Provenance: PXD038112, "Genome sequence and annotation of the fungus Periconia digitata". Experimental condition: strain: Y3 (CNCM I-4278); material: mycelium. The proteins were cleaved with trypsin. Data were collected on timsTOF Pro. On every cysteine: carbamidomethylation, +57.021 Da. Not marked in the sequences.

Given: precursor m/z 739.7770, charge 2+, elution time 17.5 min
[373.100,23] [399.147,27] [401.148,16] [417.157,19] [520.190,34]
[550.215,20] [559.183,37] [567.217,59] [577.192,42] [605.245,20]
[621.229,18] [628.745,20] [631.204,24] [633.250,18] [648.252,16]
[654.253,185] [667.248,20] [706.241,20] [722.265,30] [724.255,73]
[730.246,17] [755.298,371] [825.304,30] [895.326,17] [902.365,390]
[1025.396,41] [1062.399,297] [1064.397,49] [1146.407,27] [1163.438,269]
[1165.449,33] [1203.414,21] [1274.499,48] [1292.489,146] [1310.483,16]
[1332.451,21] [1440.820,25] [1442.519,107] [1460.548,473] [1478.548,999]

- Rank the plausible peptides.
  GEETCFTSCMEK [firm, 99%]

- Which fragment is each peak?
  399.147 (b4-H2O), 417.157 (b4), 559.183 (b5-H2O), 567.217 (y4), 577.192 (b5), 654.253 (y5), 706.241 (b6-H2O), 724.255 (b6), 755.298 (y6), 825.304 (b7), 902.365 (y7), 1062.399 (y8), 1146.407 (y9-NH3), 1163.438 (y9), 1203.414 (b10), 1274.499 (y10-H2O), 1292.489 (y10), 1332.451 (b11), 1478.548 (p)